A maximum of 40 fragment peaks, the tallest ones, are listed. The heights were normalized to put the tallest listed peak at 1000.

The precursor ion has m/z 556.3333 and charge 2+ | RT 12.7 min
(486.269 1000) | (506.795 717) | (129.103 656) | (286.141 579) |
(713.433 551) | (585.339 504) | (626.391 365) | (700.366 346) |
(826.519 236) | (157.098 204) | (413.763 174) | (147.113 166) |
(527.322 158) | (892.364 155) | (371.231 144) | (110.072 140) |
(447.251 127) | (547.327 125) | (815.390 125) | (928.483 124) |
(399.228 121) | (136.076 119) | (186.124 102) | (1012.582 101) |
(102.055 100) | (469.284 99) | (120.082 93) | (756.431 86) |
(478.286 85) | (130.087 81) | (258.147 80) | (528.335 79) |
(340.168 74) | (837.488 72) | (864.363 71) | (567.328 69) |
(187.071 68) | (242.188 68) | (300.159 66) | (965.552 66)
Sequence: VGEIKVPGGQK
ID confidence: firm, 99%
Elemental formula: C49H86N14O15 | Theoretical neutral mass: 1110.6397 Da | Precursor mass error: +11.1 ppm | Backbone bonds with an ion: 8 of 10 | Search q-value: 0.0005 | Residues the ladder does not order: P7-G9
Ion assignments: 147.11: y(1)+ +K; 486.27: y(5)+; 585.34: y(6)+ +V; 713.43: y(7)+ +K; 826.52: y(8)+ +I; 413.76: y(8)++; 478.29: y(9)++ +E; 1012.58: y(10)+ +G; 506.80: y(10)++; 157.10: b(2)+ +VG; 286.14: b(3)+ +E; 399.23: b(4)+ +I; 527.32: b(5)+ +K; 626.39: b(6)+ +V; 837.49: b(9)+ +PGG; 965.55: b(10)+ +Q; 130.09: y(1)-NH3+; 469.28: y(9)-H2O++; 129.10: a(2)+; 258.15: a(3)+; 371.23: a(4)+; 547.33: precursor-H2O++; 187.07: internal-GE; 242.19: internal-IK; 300.16: internal-GEI; 102.06: immonium E

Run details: The sample material stems from Desulfofundulus sp. TPOSR. Conditions of this sample: strain: TPOSR (DSM 110707); genome: GCF_011393055.1; material: cells; treatment: methanol (20 mM) as electron donor; time: mid-exponential phase. Digestion of the proteins employed trypsin. Fragment spectra were generated by HCD and measured on Orbitrap Exploris 480.